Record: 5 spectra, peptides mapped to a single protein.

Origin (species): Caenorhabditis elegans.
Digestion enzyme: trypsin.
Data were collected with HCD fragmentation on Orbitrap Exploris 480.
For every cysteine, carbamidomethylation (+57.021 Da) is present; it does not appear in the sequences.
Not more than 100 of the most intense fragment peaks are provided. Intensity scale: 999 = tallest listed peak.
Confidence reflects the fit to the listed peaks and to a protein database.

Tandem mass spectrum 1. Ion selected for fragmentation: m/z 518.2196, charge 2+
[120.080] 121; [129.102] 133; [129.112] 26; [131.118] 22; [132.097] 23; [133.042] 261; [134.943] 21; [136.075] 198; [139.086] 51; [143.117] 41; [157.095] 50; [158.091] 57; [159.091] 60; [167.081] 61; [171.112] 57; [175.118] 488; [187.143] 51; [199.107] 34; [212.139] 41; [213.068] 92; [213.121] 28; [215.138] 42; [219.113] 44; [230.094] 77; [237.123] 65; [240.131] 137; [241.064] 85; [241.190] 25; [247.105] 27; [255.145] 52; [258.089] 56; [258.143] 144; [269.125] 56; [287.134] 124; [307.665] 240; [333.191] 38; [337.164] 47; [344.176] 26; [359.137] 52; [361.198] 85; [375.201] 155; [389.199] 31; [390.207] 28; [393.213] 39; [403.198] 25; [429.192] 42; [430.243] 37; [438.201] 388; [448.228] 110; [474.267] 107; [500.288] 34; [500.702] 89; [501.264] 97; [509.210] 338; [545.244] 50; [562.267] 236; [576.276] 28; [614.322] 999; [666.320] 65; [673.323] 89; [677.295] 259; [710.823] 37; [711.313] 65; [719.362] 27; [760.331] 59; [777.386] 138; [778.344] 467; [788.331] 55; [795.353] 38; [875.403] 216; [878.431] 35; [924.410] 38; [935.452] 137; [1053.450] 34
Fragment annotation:
175.118  y1 +R
361.198  y2 +W
448.228  y3 +S
562.267  y4 +N
677.295  y5 +D
778.344  y6 +T
875.403  y7 +P
438.201  y7++
258.089  b2 +CP
359.137  b3 +T
158.091  y1-NH3
545.244  y4-NH3
760.331  y6-H2O
429.192  y7-H2O++
133.042  a1
230.094  a2
509.210  precursor-H2O++
171.112  internal PT-CO
199.107  internal PT
129.112  R immonium
159.091  W immonium
Candidate: CPTDNSWR - near certain

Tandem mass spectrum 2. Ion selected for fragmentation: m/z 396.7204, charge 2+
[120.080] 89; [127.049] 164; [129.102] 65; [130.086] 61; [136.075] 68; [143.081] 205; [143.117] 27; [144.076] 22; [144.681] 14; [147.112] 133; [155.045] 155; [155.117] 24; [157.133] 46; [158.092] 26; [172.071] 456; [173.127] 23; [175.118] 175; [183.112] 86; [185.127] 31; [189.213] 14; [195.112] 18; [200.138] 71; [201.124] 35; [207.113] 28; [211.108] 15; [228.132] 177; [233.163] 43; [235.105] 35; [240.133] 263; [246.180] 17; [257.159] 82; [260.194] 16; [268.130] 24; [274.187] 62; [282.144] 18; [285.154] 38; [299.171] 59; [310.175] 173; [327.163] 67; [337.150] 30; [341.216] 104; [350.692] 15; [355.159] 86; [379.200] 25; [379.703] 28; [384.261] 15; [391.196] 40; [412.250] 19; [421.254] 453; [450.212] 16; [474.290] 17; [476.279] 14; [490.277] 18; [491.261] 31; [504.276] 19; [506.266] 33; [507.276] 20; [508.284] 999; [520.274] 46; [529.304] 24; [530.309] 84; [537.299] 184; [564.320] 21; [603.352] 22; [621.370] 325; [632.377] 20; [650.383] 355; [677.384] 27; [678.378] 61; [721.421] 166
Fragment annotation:
175.118  y1 +R
274.187  y2 +V
421.254  y3 +F
508.284  y4 +S
621.370  y5 +I
172.071  b2 +GN
285.154  b3 +I
158.092  y1-NH3
490.277  y4-H2O
491.261  y4-NH3
603.352  y5-H2O
155.045  b2-NH3
268.130  b3-NH3
355.159  b4-NH3
144.076  a2
257.159  a3
173.127  internal IS-CO
183.112  internal IS-H2O
200.138  internal NI-CO
201.124  internal IS
207.113  internal SF-CO
228.132  internal NI
235.105  internal SF
120.080  F immonium
Candidate: GNISFVR - near certain

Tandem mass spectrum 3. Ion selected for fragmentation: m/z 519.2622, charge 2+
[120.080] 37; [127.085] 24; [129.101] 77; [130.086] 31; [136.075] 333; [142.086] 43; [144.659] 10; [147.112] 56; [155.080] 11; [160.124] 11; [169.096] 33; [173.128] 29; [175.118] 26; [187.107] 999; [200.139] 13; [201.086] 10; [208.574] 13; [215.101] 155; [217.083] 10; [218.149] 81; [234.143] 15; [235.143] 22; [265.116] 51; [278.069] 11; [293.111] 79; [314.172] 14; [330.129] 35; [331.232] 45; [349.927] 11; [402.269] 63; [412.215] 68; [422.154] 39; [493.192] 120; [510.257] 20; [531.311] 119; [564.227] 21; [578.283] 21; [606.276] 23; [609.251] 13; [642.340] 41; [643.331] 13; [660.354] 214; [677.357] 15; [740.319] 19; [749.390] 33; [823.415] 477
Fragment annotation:
147.112  y1 +K
218.149  y2 +A
331.232  y3 +I
402.269  y4 +A
531.311  y5 +E
660.354  y6 +E
823.415  y7 +Y
412.215  y7++
215.101  b2 +DV
129.101  y1-H2O
130.086  y1-NH3
200.139  y2-H2O
642.340  y6-H2O
643.331  y6-NH3
187.107  a2
510.257  precursor-H2O++
201.086  internal EA
265.116  internal YE-CO
293.111  internal YE
330.129  internal EEA
422.154  internal YEE
493.192  internal YEEA
136.075  Y immonium
Candidate: DVYEEAIAK - near certain

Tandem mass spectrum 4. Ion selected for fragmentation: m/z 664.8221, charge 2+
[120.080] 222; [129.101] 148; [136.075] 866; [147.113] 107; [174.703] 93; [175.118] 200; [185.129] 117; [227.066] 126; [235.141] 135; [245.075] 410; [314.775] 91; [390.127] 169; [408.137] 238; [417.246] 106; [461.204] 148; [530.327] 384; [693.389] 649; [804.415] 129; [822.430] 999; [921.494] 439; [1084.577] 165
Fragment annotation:
175.118  y1 +R
417.246  y3 +IE
530.327  y4 +L
693.389  y5 +Y
822.430  y6 +E
921.494  y7 +V
245.075  b2 +ED
408.137  b3 +Y
804.415  y6-H2O
227.066  b2-H2O
390.127  b3-H2O
136.075  Y immonium
Candidate: EDYVEYLIER - near certain

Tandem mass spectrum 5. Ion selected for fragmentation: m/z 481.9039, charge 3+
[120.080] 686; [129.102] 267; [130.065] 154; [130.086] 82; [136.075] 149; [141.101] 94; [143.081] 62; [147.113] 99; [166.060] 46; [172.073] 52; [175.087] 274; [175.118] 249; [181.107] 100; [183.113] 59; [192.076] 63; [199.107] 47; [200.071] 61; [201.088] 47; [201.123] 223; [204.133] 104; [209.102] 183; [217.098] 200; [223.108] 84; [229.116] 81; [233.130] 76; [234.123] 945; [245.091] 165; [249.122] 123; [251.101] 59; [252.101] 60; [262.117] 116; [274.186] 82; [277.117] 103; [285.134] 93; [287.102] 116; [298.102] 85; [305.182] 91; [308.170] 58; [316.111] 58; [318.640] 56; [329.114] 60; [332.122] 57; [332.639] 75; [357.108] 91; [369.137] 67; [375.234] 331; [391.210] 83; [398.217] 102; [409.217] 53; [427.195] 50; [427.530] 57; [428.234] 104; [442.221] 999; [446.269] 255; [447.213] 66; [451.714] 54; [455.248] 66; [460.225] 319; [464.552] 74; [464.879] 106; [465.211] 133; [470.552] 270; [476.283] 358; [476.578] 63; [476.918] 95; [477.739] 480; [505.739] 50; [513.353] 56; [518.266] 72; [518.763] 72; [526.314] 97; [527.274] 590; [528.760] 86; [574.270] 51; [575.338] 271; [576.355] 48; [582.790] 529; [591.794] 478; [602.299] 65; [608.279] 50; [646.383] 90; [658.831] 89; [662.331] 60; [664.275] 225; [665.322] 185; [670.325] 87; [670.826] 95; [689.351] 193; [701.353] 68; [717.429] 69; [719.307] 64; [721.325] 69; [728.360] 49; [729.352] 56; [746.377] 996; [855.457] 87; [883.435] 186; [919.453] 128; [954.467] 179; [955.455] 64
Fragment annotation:
175.118  y1 +R
274.186  y2 +V
375.234  y3 +T
446.269  y4 +A
689.351  y6 +NE
746.377  y7 +G
883.435  y8 +H
442.221  y8++
954.467  y9 +A
477.739  y9++
527.274  y10++ +V
591.794  y11++ +E
665.322  y12++ +F
262.117  b2 +NF
728.360  y7-H2O
729.352  y7-NH3
518.266  y10-H2O++
518.763  y10-NH3++
582.790  y11-H2O++
245.091  b2-NH3
234.123  a2
181.107  internal AH-CO
183.113  internal TV-H2O
201.088  internal EA
201.123  internal TV
209.102  internal AH
229.116  internal EV
249.122  internal FE-CO
277.117  internal FE
308.170  internal VAH
120.080  F immonium
Candidate: NFEVAHGNEATVR - near certain

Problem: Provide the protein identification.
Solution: Pre-mRNA-splicing factor SYF1 (syf-1, P91175).

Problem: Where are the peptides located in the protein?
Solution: CPTDNSWR (93-100), EDYVEYLIER (188-197), DVYEEAIAK (284-292), NFEVAHGNEATVR (713-725), GNISFVR (792-798).

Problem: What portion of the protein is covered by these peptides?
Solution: In residues: 47 of 855, or 5%.